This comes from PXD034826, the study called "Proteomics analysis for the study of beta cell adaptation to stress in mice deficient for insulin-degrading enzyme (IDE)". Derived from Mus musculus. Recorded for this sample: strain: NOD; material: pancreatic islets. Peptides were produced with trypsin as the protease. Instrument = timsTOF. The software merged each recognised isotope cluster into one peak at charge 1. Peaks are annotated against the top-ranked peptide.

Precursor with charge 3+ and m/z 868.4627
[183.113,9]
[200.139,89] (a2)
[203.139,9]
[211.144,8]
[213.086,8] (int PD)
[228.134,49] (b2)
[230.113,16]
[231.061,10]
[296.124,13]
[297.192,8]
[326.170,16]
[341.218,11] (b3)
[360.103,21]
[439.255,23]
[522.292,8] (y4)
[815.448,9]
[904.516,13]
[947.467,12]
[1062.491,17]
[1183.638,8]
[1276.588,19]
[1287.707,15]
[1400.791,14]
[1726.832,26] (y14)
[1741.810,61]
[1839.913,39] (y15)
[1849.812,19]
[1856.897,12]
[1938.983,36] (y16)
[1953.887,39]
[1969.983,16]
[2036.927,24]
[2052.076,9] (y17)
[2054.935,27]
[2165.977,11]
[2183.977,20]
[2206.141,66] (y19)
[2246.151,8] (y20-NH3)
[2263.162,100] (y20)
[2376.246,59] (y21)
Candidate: NIIGPGLVLSNPDRPC(cam)HQIDLFK (prob. 90%)
Elemental formula: C116H187N33O33S | Explained intensity: 52% | Backbone bonds with an ion: 8 of 22 | Protein's organism: Mus musculus | Measured neutral mass: 2602.366 Da | Order not fixed by the main ion series: N1-I2, P5-G6, S10-I19, D20-K23